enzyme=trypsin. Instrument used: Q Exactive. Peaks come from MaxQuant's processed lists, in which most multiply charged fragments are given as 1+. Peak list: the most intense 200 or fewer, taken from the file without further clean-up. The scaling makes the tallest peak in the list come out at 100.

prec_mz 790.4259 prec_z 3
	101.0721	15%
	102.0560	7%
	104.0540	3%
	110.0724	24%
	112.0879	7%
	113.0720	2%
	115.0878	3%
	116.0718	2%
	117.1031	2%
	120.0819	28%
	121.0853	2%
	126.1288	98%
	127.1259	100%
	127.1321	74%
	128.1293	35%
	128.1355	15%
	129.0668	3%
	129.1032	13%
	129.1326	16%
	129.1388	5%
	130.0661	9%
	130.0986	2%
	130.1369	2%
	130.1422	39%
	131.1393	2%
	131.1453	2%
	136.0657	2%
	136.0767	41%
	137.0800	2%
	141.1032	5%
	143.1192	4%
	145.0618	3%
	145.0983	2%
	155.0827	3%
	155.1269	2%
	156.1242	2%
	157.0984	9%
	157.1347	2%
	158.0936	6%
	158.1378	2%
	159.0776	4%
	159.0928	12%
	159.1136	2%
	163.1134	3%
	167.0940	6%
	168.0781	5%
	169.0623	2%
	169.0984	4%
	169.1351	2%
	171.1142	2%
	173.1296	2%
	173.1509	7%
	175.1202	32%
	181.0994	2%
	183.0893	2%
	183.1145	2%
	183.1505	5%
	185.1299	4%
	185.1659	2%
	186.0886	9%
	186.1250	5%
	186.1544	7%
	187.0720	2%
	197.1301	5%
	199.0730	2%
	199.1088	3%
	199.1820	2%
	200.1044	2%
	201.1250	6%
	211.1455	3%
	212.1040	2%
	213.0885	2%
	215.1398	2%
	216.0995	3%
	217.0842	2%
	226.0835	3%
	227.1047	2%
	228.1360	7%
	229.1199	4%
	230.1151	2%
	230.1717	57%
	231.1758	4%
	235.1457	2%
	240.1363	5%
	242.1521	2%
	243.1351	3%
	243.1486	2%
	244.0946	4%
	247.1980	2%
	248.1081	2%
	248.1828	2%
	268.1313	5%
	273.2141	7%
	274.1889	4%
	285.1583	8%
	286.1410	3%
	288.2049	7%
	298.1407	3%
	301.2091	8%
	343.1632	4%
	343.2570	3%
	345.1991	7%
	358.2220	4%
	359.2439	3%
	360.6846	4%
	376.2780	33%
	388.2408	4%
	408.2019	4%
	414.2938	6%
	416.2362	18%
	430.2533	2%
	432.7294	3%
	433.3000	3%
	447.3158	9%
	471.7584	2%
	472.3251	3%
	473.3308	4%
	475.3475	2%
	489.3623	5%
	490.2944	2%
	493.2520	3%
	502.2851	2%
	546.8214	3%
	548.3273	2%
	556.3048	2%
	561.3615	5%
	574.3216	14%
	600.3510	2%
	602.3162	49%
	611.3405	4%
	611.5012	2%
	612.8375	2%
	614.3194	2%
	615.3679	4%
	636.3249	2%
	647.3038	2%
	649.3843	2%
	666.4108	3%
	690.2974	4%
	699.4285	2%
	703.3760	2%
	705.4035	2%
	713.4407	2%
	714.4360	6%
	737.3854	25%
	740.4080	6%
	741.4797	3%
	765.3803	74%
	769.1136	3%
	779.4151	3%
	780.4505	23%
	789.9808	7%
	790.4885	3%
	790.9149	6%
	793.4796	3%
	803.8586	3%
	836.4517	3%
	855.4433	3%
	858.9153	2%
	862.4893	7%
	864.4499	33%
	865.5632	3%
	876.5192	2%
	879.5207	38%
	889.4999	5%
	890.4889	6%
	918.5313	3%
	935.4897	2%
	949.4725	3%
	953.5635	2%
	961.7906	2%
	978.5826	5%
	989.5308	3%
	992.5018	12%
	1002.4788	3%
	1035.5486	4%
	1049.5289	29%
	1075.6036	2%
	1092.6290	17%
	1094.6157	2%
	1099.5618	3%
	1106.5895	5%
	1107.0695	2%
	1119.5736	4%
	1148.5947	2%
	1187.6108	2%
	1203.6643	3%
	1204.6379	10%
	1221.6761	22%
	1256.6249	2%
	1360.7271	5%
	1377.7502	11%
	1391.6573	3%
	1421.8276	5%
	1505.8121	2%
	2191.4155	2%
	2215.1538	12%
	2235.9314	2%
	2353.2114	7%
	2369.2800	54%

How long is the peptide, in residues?
The peptide is 18 residues long.

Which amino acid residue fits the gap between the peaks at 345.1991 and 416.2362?
gap=71.0371; residue=alanine (A); residue mass=71.0371

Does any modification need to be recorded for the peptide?
Yes. To report: a TMT 6/10/11-plex tag on the N-terminus and carbamidomethylation on H14.

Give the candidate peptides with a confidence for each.
1. [+229.1629]-DAWYVQGVENVVNH[+57.0215]IALR	very likely, 90%

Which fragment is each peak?
y1 +R = 175.1202; y2 +L = 288.2049; y3 +A = 359.2439; y4 +I = 472.3251; y5 +H[+57.0215] = 666.4108; y6 +N = 780.4505; y7 +V = 879.5207; y8 +V = 978.5826; y9 +N = 1092.6290; y9^2+ = 546.8214; y10 +E = 1221.6761; y10^2+ = 611.3405; y13 +QGV = 1505.8121; b1 +[+229.1629]-D = 345.1991; b2 +A = 416.2362; b3 +W = 602.3162; b4 +Y = 765.3803; b5 +V = 864.4499; b6 +Q = 992.5018; b7 +G = 1049.5289; b8 +V = 1148.5947; b14^2+ = 949.4725; y1-NH3 = 158.0936; y5-NH3 = 649.3843; y7-NH3 = 862.4893; y9-NH3 = 1075.6036; y10-H2O = 1203.6643; y10-NH3 = 1204.6379; y12-NH3 = 1360.7271; a2 = 388.2408; a3 = 574.3216; a4 = 737.3854; a5 = 836.4517; precursor = 2369.2800; internal GV-CO = 129.1032; internal GV = 157.0984; internal IA-CO = 157.1347; internal IA = 185.1299; internal QG = 186.0886; internal VE-CO = 201.1250; internal EN-CO = 216.0995; internal EN-H2O = 226.0835; internal VQ = 228.1360; internal VE = 229.1199; internal EN = 244.0946; internal GVE-H2O = 268.1313; internal VQG = 285.1583; internal GVE = 286.1410; internal VEN = 343.1632; internal VNH[+57.0215] = 408.2019; internal NH[+57.0215]IA = 493.2520; imm Q = 101.0721; imm E = 102.0560; imm H = 110.0724; imm R-NH3 = 112.0879; imm Y = 136.0767; imm W = 159.0928; whole tag = 230.1717; tag reporter = 126.1288; tag reporter = 127.1259; tag reporter = 127.1321; tag reporter = 128.1293; tag reporter = 128.1355; tag reporter = 129.1326; tag reporter = 129.1388; tag reporter = 130.1369; tag reporter = 130.1422; tag reporter = 131.1393; tag reporter = 131.1453; imm Y isotope = 137.0800; whole tag isotope = 231.1758

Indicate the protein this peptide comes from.
BON domain-containing protein (H16_B1103, Q0K280), residues 225 to 242.

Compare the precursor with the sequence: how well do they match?
Calc. m/z 790.4236, error +2.9 ppm.

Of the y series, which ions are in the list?
y1, y2, y3, y4, y5, y6, y7, y8, y9, y10 and y13.

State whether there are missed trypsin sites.
No, none.